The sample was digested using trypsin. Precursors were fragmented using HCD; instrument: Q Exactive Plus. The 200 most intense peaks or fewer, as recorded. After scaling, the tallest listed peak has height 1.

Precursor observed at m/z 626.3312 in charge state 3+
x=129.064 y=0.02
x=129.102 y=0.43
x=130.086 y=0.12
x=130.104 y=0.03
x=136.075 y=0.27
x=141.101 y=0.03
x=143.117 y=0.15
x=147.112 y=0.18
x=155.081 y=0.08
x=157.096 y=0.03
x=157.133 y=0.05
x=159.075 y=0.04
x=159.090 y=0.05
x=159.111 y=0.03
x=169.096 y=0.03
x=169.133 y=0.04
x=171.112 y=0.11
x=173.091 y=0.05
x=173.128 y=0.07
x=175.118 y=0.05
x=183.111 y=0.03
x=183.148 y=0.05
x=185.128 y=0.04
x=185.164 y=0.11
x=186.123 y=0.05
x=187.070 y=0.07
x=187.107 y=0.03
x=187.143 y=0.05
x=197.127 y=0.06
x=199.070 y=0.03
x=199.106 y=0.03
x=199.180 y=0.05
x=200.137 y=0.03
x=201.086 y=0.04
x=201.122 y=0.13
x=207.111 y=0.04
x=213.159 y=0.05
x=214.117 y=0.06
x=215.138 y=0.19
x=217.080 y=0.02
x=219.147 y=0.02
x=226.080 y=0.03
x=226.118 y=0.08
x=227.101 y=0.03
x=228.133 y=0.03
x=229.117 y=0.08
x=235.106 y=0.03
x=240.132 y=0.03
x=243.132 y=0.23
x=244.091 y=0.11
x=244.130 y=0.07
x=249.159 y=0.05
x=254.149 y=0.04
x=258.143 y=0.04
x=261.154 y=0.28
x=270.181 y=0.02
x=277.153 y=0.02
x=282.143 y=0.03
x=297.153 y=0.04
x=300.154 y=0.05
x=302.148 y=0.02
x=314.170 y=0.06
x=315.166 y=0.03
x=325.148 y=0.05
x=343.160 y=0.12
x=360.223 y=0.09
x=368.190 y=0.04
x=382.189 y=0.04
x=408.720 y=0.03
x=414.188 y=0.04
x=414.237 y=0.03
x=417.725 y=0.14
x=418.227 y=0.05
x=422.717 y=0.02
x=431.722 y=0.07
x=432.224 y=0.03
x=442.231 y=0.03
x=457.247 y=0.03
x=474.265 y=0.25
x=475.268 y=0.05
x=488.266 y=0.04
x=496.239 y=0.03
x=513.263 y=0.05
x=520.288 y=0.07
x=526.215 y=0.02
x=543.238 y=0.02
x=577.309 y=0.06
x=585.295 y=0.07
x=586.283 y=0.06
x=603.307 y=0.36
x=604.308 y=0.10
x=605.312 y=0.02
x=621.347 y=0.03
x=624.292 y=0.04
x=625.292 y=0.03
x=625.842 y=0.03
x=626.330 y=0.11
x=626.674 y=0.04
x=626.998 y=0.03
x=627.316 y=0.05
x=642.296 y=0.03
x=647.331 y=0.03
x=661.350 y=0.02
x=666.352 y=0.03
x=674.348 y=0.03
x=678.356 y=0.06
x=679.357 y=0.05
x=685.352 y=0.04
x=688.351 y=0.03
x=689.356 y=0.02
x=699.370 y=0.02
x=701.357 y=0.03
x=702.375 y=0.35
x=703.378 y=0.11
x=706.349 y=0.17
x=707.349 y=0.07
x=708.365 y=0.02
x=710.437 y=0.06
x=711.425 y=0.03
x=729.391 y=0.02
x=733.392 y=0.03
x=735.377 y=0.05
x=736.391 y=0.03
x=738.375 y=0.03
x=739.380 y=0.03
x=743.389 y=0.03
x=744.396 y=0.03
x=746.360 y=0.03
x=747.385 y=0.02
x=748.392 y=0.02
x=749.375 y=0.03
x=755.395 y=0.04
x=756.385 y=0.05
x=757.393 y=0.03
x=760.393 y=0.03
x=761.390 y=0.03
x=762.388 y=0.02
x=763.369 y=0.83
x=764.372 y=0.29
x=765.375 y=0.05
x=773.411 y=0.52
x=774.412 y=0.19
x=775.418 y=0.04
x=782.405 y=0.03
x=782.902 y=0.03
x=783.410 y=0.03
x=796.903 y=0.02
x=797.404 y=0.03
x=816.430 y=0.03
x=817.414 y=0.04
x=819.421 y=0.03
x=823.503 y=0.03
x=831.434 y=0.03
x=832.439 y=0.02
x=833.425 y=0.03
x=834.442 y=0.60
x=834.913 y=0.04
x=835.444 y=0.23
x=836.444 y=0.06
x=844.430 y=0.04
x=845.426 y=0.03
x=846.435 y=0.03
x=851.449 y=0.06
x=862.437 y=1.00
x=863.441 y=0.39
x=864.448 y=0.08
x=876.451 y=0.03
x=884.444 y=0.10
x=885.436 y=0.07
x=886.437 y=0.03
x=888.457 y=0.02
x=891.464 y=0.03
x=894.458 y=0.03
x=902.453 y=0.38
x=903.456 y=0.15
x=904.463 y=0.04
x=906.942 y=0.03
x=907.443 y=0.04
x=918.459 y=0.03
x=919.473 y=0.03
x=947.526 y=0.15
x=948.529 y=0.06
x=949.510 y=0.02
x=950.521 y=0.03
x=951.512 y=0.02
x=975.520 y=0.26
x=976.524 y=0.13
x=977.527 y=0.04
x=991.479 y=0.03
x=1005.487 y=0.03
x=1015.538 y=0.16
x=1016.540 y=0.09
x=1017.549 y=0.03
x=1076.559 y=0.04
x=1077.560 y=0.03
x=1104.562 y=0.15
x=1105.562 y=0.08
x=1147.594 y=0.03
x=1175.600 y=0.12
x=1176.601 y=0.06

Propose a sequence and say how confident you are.
1. SRYLGQ(deam)GVLQ(deam)AVENVNK, probability 0.99

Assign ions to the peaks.
m/z 147.11: y1+
m/z 261.15: y2+
m/z 360.22: y3+
m/z 474.27: y4+
m/z 603.31: y5+
m/z 702.38: y6+
m/z 773.41: y7+
m/z 902.45: y8+
m/z 1015.54: y9+
m/z 817.41: y15++
m/z 520.29: b4+
m/z 577.31: b5+
m/z 706.35: b6+
m/z 763.37: b7+
m/z 382.19: b7++
m/z 862.44: b8+
m/z 431.72: b8++
m/z 975.52: b9+
m/z 488.27: b9++
m/z 1104.56: b10+
m/z 1175.60: b11+
m/z 129.10: y1-H2O+
m/z 130.09: y1-NH3+
m/z 244.13: y2-NH3+
m/z 585.30: y5-H2O+
m/z 586.28: y5-NH3+
m/z 685.35: y6-NH3+
m/z 755.40: y7-H2O+
m/z 756.39: y7-NH3+
m/z 884.44: y8-H2O+
m/z 844.43: b8-H2O+
m/z 422.72: b8-H2O++
m/z 678.36: a6+
m/z 735.38: a7+
m/z 834.44: a8+
m/z 947.53: a9+
m/z 626.33: p+++
m/z 143.12: internal LG-CO
m/z 157.10: internal GV
m/z 159.08: internal GQ(deam)-CO
m/z 171.11: internal LG
m/z 173.09: internal Q(deam)A-CO
m/z 185.16: internal VL-CO
m/z 186.12: internal NV-CO
m/z 187.07: internal GQ(deam)
m/z 201.09: internal Q(deam)A
m/z 201.12: internal VE-CO
m/z 213.16: internal VL
m/z 214.12: internal NV
m/z 215.14: internal LQ(deam)-CO
m/z 226.08: internal EN-H2O
m/z 229.12: internal VE
m/z 243.13: internal LQ(deam)
m/z 244.09: internal EN
m/z 249.16: internal YL-CO
m/z 270.18: internal GVL
m/z 277.15: internal YL
m/z 300.15: internal LGQ(deam)
m/z 314.17: internal LQ(deam)A
m/z 325.15: internal VEN-H2O
m/z 343.16: internal VEN
m/z 442.23: internal VENV
m/z 136.08: Y immonium
m/z 130.10: y1-H2O+ M+1
m/z 432.22: b8++ M+1
m/z 475.27: y4+ M+1
m/z 604.31: y5+ M+1
m/z 605.31: y5+ M+2
m/z 679.36: a6+ M+1
m/z 703.38: y6+ M+1
m/z 707.35: b6+ M+1
m/z 757.39: y7-NH3+ M+1
m/z 764.37: b7+ M+1
m/z 765.38: b7+ M+2
m/z 774.41: y7+ M+1
m/z 775.42: y7+ M+2
m/z 835.44: a8+ M+1
m/z 836.44: a8+ M+2
m/z 845.43: b8-H2O+ M+1
m/z 846.44: b8-H2O+ M+2
m/z 863.44: b8+ M+1
m/z 864.45: b8+ M+2
m/z 903.46: y8+ M+1
m/z 904.46: y8+ M+2
m/z 948.53: a9+ M+1
m/z 976.52: b9+ M+1
m/z 977.53: b9+ M+2
m/z 1016.54: y9+ M+1
m/z 1017.55: y9+ M+2
m/z 1105.56: b10+ M+1
m/z 1176.60: b11+ M+1